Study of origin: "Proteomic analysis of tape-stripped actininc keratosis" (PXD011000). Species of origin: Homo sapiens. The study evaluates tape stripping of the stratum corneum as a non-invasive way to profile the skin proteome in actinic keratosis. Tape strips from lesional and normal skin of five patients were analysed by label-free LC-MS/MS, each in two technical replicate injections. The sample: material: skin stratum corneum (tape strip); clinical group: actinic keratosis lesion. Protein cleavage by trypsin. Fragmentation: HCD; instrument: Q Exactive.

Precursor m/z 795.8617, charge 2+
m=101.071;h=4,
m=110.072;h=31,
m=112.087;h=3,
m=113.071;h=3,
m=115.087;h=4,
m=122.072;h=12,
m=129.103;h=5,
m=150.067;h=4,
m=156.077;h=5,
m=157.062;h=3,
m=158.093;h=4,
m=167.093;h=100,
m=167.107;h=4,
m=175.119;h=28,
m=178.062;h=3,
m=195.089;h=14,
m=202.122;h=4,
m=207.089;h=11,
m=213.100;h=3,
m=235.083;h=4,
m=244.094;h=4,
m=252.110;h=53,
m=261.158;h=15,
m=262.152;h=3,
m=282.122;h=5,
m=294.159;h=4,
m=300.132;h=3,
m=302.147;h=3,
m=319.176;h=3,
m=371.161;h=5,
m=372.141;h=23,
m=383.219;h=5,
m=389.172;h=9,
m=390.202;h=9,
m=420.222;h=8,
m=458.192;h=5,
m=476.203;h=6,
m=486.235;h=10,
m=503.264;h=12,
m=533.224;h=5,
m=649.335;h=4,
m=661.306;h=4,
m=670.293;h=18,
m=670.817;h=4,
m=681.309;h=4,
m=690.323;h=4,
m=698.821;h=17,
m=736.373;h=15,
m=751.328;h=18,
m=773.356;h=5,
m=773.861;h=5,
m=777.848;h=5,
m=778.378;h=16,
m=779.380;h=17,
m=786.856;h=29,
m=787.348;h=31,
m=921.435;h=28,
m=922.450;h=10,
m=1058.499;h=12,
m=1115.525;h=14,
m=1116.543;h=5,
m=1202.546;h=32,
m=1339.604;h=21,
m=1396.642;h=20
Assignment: [Carbamidomethyl]-HGHSGHGQSTQTGSR
Probability: 0.75
Alternatives: H[Carbamidomethyl]GHSGHGQSTQTGSR - 0.15
Positional isomers that this scan does not fully resolve.
Neutral mass: 1589.709 Da
Peak assignments (first sequence): 175.119 -> y1 | 262.152 -> y2 | 319.176 -> y3 | 420.222 -> y4 | 649.335 -> y6 | 921.435 -> y9 | 1058.499 -> y10 | 1115.525 -> y11 | 1202.546 -> y12 | 1339.604 -> y13 | 1396.642 -> y14 | 698.821 -> y14 2+ | 195.089 -> b1 | 252.110 -> b2 | 389.172 -> b3 | 476.203 -> b4 | 533.224 -> b5 | 670.293 -> b6 | 158.093 -> y1-NH3 | 302.147 -> y3-NH3 | 661.306 -> y13-H2O 2+ | 371.161 -> b3-H2O | 458.192 -> b4-H2O | 167.093 -> a1 | 786.856 -> p-H2O 2+ | 787.348 -> p-NH3 2+ | 282.122 -> int(GHS) | 101.071 -> immonium Q | 110.072 -> immonium H | 112.087 -> immonium R-NH3